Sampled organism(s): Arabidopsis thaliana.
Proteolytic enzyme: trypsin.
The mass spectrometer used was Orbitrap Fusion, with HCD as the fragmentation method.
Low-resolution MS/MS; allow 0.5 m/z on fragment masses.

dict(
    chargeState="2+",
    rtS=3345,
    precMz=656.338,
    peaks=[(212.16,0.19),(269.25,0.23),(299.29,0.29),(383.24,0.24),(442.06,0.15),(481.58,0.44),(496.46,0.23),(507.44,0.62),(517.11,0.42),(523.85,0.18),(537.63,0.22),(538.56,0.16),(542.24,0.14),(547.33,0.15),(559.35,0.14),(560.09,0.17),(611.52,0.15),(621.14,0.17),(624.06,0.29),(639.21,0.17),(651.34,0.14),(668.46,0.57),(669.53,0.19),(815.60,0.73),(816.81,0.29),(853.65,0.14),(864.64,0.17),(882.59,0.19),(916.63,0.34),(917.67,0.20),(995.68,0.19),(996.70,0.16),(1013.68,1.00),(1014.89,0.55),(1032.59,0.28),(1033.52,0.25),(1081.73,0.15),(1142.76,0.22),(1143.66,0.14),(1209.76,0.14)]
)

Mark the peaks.
y9 = 1013.68, y7 = 815.60, y9(2+) = 507.44, y6 = 668.46, y8 = 916.63, b3 = 299.29, y3 = 383.24, y4 = 496.46, y2 = 269.25, y8+i = 917.67, y9-H2O = 995.68, y6+i = 669.53, y5 = 611.52

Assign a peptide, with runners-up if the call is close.
LANPTFGDLNHL - high, 99%

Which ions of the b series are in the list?
b3.

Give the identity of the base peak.
m/z 1013.68 is assigned as y9, that is, the last 9 residues (PTFGDLNHL), charge 1+.